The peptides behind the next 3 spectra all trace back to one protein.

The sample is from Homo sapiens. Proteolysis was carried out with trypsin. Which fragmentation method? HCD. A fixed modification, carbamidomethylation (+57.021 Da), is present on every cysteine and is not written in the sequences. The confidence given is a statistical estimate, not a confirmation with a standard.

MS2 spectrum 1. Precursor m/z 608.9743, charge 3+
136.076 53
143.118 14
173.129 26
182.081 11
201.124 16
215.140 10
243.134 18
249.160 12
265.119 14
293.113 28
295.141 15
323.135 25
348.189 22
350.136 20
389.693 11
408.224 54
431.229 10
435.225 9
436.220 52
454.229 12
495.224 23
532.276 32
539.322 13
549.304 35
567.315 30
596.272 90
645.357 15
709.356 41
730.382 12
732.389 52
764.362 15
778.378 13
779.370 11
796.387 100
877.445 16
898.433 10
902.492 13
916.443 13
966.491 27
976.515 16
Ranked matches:
  EGGPLLYEGISLTM[+15.9949]NSK, 99%
Peak labels:
136.076 53 (imm(Y))
143.118 14 (none)
173.129 26 (int. IS-CO)
182.081 11 (none)
201.124 16 (int. IS)
215.140 10 (int. LT)
243.134 18 (none)
249.160 12 (none)
265.119 14 (int. YE-CO)
293.113 28 (int. YE)
295.141 15 (none)
323.135 25 (b4-H2O)
348.189 22 (y3)
350.136 20 (int. YEG)
389.693 11 (y7-H2O++)
408.224 54 (none)
431.229 10 (y4-CH4SO)
435.225 9 (none)
436.220 52 (b5-H2O)
454.229 12 (b5)
495.224 23 (y4)
532.276 32 (y5-CH4SO)
539.322 13 (a6)
549.304 35 (b6-H2O)
567.315 30 (b6)
596.272 90 (y5)
645.357 15 (y6-CH4SO)
709.356 41 (y6)
730.382 12 (b7)
732.389 52 (y7-CH4SO)
764.362 15 (none)
778.378 13 (y7-H2O)
779.370 11 (none)
796.387 100 (y7)
877.445 16 (none)
898.433 10 (b9-H2O)
902.492 13 (y9-CH4SO)
916.443 13 (b9)
966.491 27 (y9)
976.515 16 (none)

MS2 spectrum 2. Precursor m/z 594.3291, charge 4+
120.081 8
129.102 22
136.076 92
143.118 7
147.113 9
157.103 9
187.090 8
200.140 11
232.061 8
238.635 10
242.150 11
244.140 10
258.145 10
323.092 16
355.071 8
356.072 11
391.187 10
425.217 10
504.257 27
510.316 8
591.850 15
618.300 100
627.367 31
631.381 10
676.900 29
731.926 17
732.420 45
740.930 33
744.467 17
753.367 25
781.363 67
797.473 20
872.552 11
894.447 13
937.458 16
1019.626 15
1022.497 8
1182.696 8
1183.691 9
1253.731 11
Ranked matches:
  RSPYNYLQVAYFKINKLEK, 99%
Peak labels:
120.081 8 (imm(F))
129.102 22 (y1-H2O)
136.076 92 (imm(Y))
143.118 7 (none)
147.113 9 (y1)
157.103 9 (none)
187.090 8 (none)
200.140 11 (none)
232.061 8 (none)
238.635 10 (none)
242.150 11 (int. LQ)
244.140 10 (b2)
258.145 10 (y2-H2O)
323.092 16 (none)
355.071 8 (none)
356.072 11 (none)
391.187 10 (b6++)
425.217 10 (none)
504.257 27 (b4)
510.316 8 (y8++)
591.850 15 (y9++)
618.300 100 (b5)
627.367 31 (y10++)
631.381 10 (y5)
676.900 29 (y11++)
731.926 17 (y12-H2O++)
732.420 45 (y12-NH3++)
740.930 33 (y12++)
744.467 17 (y6)
753.367 25 (a6)
781.363 67 (b6)
797.473 20 (y13++)
872.552 11 (y7)
894.447 13 (b7)
937.458 16 (none)
1019.626 15 (y8)
1022.497 8 (b8)
1182.696 8 (y9)
1183.691 9 (y9 iso1)
1253.731 11 (y10)

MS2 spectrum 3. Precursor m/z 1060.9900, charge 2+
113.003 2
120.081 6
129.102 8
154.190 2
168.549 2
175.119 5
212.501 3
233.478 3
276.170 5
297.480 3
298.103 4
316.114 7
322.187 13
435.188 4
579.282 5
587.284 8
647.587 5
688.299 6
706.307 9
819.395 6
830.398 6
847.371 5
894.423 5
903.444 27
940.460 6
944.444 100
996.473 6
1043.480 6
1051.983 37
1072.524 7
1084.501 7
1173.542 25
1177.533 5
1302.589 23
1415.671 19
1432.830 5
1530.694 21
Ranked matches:
  EADFKDLETQPHMQEFR, 99%
Peak labels:
113.003 2 (none)
120.081 6 (imm(F))
129.102 8 (none)
154.190 2 (none)
168.549 2 (none)
175.119 5 (y1)
212.501 3 (none)
233.478 3 (none)
276.170 5 (int. FK)
297.480 3 (none)
298.103 4 (b3-H2O)
316.114 7 (b3)
322.187 13 (y2)
435.188 4 (none)
579.282 5 (y4)
587.284 8 (y9++)
647.587 5 (none)
688.299 6 (b6-H2O)
706.307 9 (b6)
819.395 6 (b7)
830.398 6 (none)
847.371 5 (none)
894.423 5 (y14-H2O++)
903.444 27 (y14++)
940.460 6 (none)
944.444 100 (y7)
996.473 6 (y16++)
1043.480 6 (none)
1051.983 37 (prec-H2O++)
1072.524 7 (none)
1084.501 7 (none)
1173.542 25 (y9)
1177.533 5 (b10)
1302.589 23 (y10)
1415.671 19 (y11)
1432.830 5 (none)
1530.694 21 (y12)

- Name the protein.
  Prolyl 3-hydroxylase 1 (P3H1, Q32P28).

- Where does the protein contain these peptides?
  RSPYNYLQVAYFKINKLEK (143-161), EADFKDLETQPHMQEFR (194-210), EGGPLLYEGISLTMNSK (448-464).

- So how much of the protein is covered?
  Sequence coverage: 53/736 residues, 7%.